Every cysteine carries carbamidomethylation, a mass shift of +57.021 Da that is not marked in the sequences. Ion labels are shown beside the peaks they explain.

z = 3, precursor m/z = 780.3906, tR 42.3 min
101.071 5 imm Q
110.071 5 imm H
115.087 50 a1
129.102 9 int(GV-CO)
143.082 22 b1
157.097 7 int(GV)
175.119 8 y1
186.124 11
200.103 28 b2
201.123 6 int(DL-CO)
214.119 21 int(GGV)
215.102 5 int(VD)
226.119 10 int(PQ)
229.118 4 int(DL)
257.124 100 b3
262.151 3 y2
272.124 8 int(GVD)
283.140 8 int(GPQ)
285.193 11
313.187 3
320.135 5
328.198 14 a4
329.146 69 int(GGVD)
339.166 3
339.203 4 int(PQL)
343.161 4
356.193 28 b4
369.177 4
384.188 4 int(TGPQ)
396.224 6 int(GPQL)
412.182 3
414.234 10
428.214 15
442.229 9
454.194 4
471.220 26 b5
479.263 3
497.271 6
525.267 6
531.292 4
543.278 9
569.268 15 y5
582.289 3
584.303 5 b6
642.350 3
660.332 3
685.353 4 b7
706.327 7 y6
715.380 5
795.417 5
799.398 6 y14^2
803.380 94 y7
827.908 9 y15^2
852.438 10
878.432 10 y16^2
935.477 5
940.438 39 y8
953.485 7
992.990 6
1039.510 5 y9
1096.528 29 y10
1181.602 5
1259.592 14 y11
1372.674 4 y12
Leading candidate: [+43.0058]-VGGVDLTGPQLYGVHPHGSYSR (confidence 99%)
PTMs: carbamylation on the N-terminus | Chemical formula: C103H155N31O32 | Theoretical neutral mass: 2338.1454 Da | Backbone bonds with an ion: 18 of 21 | Source protein: Proteasome subunit beta type-10 (PSMB10, P40306) | Location: 139-160 | Neutral mass: 2338.150 Da | Residues the ladder does not order: P9-Q10, G18-Y20

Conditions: This sample is of Homo sapiens origin. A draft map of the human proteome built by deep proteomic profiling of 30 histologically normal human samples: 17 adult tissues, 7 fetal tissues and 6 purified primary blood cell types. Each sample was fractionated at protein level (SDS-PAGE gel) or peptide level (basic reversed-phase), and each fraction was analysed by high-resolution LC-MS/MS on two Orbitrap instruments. Experimental condition: clinical group: histologically normal; time: adult; material: monocytes; extract: basic reversed-phase peptide fractionation; method: basic reversed-phase fractionation, LTQ Orbitrap Velos; fraction: 20. Fragmentation mode: HCD.